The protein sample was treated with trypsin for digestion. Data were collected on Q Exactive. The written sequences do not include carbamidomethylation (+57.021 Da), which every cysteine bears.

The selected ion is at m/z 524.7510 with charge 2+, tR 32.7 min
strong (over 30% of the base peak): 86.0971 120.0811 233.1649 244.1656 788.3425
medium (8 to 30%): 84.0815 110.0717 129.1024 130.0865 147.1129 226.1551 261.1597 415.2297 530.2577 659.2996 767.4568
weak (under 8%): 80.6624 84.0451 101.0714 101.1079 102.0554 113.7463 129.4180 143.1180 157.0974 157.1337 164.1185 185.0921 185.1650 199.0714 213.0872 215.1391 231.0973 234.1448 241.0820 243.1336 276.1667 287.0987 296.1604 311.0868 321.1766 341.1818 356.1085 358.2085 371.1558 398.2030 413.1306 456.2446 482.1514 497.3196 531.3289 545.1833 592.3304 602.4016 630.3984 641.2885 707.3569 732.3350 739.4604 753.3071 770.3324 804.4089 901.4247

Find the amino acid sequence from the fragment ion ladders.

A precursor at m/z 524.7510 with charge 2+ means a neutral mass of 1047.487 Da.

We read the y series from the C-terminus, starting from water plus a proton (19.018):
y1 147.1129: +128.0951 = K
y2 244.1656: +97.0527 = P
y3 358.2085: +114.0429 = N
y4 415.2297: +57.0212 = G
y5 530.2577: +115.0280 = D
y6 659.2996: +129.0419 = E
y7 788.3425: +129.0429 = E
y8 901.4247: +113.0822 = L/I
Beyond the last y ion, up to the whole peptide (MH+): 147.07 = F

Match = FIEEDGNPK, mass (calc.) = 1047.487 Da. The ladders do not distinguish L from I.

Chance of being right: 99%
Assignments: 147.11 y1, 244.17 y2, 358.21 y3, 415.23 y4, 530.26 y5, 659.30 y6, 788.34 y7, 901.42 y8, 261.16 b2, 129.10 y1-H2O, 130.09 y1-NH3, 226.16 y2-H2O, 341.18 y3-NH3, 398.20 y4-NH3, 641.29 y6-H2O, 770.33 y7-H2O, 233.16 a2, 215.14 int IE-CO, 243.13 int IE, 287.10 int DGN, 84.05 imm E-H2O, 84.08 imm K-NH3, 86.10 imm L/I, 101.11 imm K, 102.06 imm E, 120.08 imm F